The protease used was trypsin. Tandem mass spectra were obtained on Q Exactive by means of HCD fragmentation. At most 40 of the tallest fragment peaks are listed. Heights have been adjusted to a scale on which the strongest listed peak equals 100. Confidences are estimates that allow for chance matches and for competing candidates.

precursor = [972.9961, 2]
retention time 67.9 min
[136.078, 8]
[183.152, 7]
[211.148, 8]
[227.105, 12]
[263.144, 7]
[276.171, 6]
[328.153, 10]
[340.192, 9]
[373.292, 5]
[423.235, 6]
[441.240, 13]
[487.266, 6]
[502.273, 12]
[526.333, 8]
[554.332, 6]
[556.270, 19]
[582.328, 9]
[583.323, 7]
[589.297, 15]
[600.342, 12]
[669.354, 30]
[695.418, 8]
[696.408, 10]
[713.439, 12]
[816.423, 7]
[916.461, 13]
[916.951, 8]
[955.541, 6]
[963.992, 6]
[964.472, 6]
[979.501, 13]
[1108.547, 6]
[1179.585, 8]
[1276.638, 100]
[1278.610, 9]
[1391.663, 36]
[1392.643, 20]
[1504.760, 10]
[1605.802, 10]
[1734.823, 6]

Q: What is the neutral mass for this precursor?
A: 1943.978 Da, where the mass equals 2 times (m/z − 1.00728).

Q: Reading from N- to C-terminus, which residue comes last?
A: Residue: arginine (R).

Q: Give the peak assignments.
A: y11 = 1276.64, y12 = 1391.66, b6 = 669.35, internal PETLD = 556.27, y5 = 589.30, y8 = 979.50, y16++ = 916.46, b4 = 441.24, y4 = 502.27, internal PE = 227.11, y13 = 1504.76, internal PET = 328.15, y14 = 1605.80, b3 = 340.19, a5 = 526.33, y10 = 1179.59, b2 = 211.15, imm Y = 136.08, y7 = 816.42, a2 = 183.15, b4-H2O = 423.24, b5 = 554.33, y2 = 276.17, precursor-NH3++ = 964.47, precursor-H2O++ = 963.99, y9 = 1108.55, y15 = 1734.82

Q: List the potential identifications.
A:
1) LPETLDPAEYNISPETR [0.99]

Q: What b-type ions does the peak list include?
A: b2, b3, b4, b5 and b6.

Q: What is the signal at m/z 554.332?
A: The signal at m/z 554.332 corresponds to b5, namely the first 5 residues (LPETL), charge 1+.

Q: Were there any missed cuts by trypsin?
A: Zero missed sites.

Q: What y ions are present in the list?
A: y2, y4, y5, y7, y8, y9, y10, y11, y12, y13, y14, y15 and y16.